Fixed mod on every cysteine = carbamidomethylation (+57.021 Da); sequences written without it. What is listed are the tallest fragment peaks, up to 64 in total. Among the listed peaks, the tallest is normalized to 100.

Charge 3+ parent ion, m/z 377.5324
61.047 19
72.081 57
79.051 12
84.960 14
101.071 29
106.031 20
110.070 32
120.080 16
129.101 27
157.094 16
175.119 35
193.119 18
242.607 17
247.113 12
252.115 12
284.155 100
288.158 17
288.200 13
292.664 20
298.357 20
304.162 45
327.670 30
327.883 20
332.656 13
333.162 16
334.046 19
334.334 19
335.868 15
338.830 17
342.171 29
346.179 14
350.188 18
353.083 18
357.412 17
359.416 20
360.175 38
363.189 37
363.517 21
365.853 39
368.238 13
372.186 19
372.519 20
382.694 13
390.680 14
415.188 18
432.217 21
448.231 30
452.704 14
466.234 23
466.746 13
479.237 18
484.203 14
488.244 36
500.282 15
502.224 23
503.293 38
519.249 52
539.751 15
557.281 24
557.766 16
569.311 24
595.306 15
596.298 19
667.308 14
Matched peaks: y1 at 175.119 | y2 at 304.162 | y3 at 432.217 | y4 at 519.249 | b6++ at 350.188 | y3-NH3 at 415.188 | y4-NH3 at 502.224 | y7-NH3++ at 479.237 | b4-NH3 at 448.231 | b5-NH3 at 595.306 | a2 at 129.101 | imm V at 72.081 | imm Q at 101.071 | imm H at 110.070 | imm F at 120.080
Putative peptide: GVHK(carb)FSQER (confidence 0.45); alternatively (carb)-GVHKFSQER (confidence 0.40)
From protein: (4Fe-4S)-binding protein (nuoI, I3R388)
Species: Haloferax mediterranei

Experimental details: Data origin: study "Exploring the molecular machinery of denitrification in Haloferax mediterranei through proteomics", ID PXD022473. The sample comes from Haloferax mediterranei ATCC 33500. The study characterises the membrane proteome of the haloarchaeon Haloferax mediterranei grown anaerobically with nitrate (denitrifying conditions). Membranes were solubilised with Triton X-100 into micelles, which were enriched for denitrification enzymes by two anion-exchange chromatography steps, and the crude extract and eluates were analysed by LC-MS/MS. The sample: strain: R-4 (ATCC 33500); material: membrane fraction (detergent micelles); genotype: wild type; treatment: anaerobic with 50 mM nitrate (denitrifying); time: 6 days anaerobic incubation; medium: 20% salt water with 0.5% yeast extract; extract: Triton X-100 solubilised membrane proteins; method: reversed-phase peptide LC, positive ESI QTOF, Auto MS/MS. The digestion used trypsin. Peptides were fragmented with CID.